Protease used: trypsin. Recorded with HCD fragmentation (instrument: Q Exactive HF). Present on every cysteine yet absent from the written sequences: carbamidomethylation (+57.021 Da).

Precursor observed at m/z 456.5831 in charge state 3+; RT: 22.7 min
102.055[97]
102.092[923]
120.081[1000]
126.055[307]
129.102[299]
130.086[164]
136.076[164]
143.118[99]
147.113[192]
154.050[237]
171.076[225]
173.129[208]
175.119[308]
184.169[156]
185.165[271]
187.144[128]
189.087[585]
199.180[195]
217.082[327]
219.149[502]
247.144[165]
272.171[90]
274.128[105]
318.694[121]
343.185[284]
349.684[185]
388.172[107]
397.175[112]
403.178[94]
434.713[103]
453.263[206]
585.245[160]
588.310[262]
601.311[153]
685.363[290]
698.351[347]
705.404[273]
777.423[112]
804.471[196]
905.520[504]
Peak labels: 147.113 [y1 +K], 705.404 [y6], 804.471 [y7 +V], 905.520 [y8 +T], 453.263 [y8²⁺], 217.082 [b2 +SE], 129.102 [y1-H2O], 130.086 [y1-NH3], 189.087 [a2], 102.055 [imm E], 120.081 [imm F], 136.076 [imm Y]
Matches:
1. SEFVTVARPYAK: 90%
Precursor mass error: +2.2 ppm; Share of listed intensity explained: 39%; Residues the ladder does not order: S1-E2, F3-V4, A7-A11